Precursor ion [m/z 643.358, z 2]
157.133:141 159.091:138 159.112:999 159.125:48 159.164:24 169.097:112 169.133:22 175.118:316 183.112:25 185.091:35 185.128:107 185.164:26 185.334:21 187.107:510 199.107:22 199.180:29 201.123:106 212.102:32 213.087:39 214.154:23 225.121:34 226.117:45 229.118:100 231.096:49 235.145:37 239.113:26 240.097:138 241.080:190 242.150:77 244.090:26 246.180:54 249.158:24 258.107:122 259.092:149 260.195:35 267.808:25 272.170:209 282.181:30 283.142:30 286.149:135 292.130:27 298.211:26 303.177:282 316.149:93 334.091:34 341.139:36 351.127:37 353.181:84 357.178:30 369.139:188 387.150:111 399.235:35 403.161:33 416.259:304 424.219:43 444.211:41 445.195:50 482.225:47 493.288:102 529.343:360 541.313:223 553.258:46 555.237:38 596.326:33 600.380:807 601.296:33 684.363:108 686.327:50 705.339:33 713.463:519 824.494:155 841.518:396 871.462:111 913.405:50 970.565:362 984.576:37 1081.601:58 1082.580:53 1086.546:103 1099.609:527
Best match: SVEEQLALIQR (high)
Modifications: none
Matched intensity: 77%
Cleavages seen: 9 of 10
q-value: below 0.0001
Protein match: Tyrosine--tRNA ligase 2 (tyrS2, Q9I5Q3)
Species: Pseudomonas aeruginosa
Neutral mass: 1284.701 Da
Order not shown by the fragments: S1-V2
Marked peaks: y1 +R = 175.118; y2 +Q = 303.177; y3 +I = 416.259; y4 +L = 529.343; y5 +A = 600.380; y6 +L = 713.463; y7 +Q = 841.518; y8 +E = 970.565; y9 +E = 1099.609; b2 +SV = 187.107; b3 +E = 316.149; b4 +E = 445.195; b6 +QL = 686.327; y2-NH3 = 286.149; y3-NH3 = 399.235; y7-NH3 = 824.494; y9-H2O = 1081.601; y9-NH3 = 1082.580; b2-H2O = 169.097; b5-H2O = 555.237; a2 = 159.112; LA-CO internal = 157.133; LA internal = 185.128; VE-CO internal = 201.123; QL-CO internal = 214.154; VE internal = 229.118; EE-CO internal = 231.096; EQ-H2O internal = 240.097; EE-H2O internal = 241.080; QL internal = 242.150; EQ internal = 258.107; EE internal = 259.092; LAL internal = 298.211; EEQ-H2O internal = 369.139; EEQ internal = 387.150

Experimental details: Organism(s): Pseudomonas aeruginosa PAO1. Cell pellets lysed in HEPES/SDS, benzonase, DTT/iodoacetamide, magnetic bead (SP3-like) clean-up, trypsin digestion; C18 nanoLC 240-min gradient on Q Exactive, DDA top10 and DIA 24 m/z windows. The digest was prepared with trypsin. Instrument for these spectra: Q Exactive.